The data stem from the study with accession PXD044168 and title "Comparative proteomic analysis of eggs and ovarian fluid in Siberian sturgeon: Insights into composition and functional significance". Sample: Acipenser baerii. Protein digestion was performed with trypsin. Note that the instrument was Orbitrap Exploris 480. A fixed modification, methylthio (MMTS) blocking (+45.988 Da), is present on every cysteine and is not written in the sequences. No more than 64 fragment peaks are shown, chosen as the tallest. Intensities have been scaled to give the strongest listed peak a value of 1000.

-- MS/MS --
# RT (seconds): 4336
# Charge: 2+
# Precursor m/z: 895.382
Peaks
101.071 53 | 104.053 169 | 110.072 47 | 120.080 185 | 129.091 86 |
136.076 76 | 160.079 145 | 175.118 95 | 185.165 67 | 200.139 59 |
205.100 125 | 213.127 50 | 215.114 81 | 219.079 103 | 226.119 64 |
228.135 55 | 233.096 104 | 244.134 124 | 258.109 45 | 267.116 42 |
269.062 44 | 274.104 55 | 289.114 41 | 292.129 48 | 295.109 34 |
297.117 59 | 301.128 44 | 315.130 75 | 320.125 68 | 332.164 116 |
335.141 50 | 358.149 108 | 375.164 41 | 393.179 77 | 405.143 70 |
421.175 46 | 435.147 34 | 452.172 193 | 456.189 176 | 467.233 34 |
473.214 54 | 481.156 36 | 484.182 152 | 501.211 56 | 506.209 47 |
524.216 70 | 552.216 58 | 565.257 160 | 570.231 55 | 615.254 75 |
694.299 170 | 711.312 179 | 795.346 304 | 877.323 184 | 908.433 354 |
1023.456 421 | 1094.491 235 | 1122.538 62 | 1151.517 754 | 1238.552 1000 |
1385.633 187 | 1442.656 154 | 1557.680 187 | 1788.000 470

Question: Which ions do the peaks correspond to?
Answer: {"175.118": "y(1) +R", "452.172": "y(3) +CQ", "565.257": "y(4) +I", "694.299": "y(5) +E", "795.346": "y(6) +T", "908.433": "y(7) +L", "1023.456": "y(8) +D", "1094.491": "y(9) +A", "1151.517": "y(10) +G", "1238.552": "y(11) +S", "1385.633": "y(12) +F", "1442.656": "y(13) +G", "1557.680": "y(14) +N(deam)", "233.096": "b(2) +MT", "405.143": "b(4) +N(deam)G", "552.216": "b(5) +F", "435.147": "y(3)-NH3", "205.100": "a(2)", "320.125": "a(3)", "524.216": "a(5)", "274.104": "TN(deam)G internal", "292.129": "GFS internal", "101.071": "imm. Q", "104.053": "imm. M", "120.080": "imm. F"}

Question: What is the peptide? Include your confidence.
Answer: MTN(deam)GFSGADLTEICQR
ID confidence: 99%

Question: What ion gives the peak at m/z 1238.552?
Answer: Peak m/z 1238.552 -> y(11): the last 11 residues (SGADLTEICQR), charge 1+.

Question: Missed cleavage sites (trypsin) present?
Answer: It has none.

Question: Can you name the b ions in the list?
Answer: b2, b4 and b5.

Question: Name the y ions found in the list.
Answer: y1, y3, y4, y5, y6, y7, y8, y9, y10, y11, y12, y13 and y14.